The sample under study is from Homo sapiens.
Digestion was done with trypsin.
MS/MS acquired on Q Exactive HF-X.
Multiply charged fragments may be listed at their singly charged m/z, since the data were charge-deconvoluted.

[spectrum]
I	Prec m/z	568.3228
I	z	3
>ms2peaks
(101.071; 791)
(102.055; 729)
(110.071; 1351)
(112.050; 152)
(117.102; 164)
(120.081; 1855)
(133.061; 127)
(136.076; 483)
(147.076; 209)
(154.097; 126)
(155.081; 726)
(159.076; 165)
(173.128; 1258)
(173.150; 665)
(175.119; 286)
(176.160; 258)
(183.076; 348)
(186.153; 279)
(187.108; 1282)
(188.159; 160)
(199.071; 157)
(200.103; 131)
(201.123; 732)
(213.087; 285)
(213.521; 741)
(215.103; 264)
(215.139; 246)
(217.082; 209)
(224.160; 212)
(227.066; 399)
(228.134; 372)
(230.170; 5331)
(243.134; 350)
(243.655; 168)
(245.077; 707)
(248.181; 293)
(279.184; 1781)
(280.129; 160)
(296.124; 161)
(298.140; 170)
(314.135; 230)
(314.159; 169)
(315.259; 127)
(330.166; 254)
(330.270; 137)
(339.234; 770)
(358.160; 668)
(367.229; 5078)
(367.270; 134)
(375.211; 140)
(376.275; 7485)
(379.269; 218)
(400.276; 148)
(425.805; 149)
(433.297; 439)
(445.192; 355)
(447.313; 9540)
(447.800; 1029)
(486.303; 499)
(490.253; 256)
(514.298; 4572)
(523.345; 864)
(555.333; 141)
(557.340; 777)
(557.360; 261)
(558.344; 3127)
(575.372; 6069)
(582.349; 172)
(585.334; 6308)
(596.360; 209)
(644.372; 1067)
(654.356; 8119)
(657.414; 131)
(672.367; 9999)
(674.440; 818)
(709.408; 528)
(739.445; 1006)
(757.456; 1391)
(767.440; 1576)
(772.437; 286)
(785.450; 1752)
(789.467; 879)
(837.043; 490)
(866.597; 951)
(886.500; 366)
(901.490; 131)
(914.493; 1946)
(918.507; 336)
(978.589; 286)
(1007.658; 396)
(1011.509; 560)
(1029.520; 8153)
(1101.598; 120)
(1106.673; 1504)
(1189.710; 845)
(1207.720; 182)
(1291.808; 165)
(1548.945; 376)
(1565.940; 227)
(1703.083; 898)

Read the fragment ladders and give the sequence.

The precursor at m/z 568.3228, charge 3+, has a neutral mass of 1701.947 Da.

Starting from water plus a proton (19.018), the y series reads from the C-terminus:
y1 376.275: +357.257 = K(+229.16)
y2 447.313: +71.038 = A
y3 575.372: +128.059 = Q
y4 674.440: +99.068 = V
y5 789.467: +115.027 = D
y6 918.507: +129.040 = E
What is left from the last y ion to MH+: 784.45 = a stretch that the mass alone does not identify

b ions in order from the N-terminus, measured from a proton (1.007):
b1 367.229: +366.222 = H with the terminal +229.16
b2 514.298: +147.069 = F
b3 585.334: +71.036 = A
b4 672.367: +87.033 = S
b5 785.450: +113.083 = L/I
b6 914.493: +129.043 = E
b7 1029.520: +115.027 = D

The match is the peptide [+229.1629]-HFASLEDVQAK[+229.1629]. Its calculated mass is 1701.946 Da. The masses do not tell L from I, so that choice is not read from the ladders.

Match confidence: confident, 99%
What each peak is: 101.071 [Imm-Q], 102.055 [Imm-E], 110.071 [Imm-H], 120.081 [Imm-F], 159.076 [internal AS], 173.128 [internal SL-CO], 187.108 [internal DV-CO], 200.103 [internal QA], 201.123 [internal SL], 215.103 [internal DV], 215.139 [internal LE-CO], 217.082 [internal ED-CO], 224.160 [y2++], 227.066 [internal ED-H2O], 228.134 [internal VQ], 230.170 [whole tag], 243.134 [internal LE], 245.077 [internal ED], 330.166 [internal SLE], 339.234 [a1+], 358.160 [internal LED], 367.229 [b1+], 376.275 [y1+], 445.192 [internal SLED], 447.313 [y2+], 486.303 [a2+], 514.298 [b2+], 557.340 [a3+], 557.360 [y3-H2O+], 558.344 [y3-NH3+], 575.372 [y3+], 585.334 [b3+], 644.372 [a4+], 654.356 [b4-H2O+], 657.414 [y4-NH3+], 672.367 [b4+], 674.440 [y4+], 757.456 [a5+], 767.440 [b5-H2O+], 772.437 [y5-NH3+], 785.450 [b5+], 789.467 [y5+], 886.500 [a6+], 901.490 [y6-NH3+], 914.493 [b6+], 918.507 [y6+], 1011.509 [b7-H2O+], 1029.520 [b7+], 1101.598 [y8-NH3+]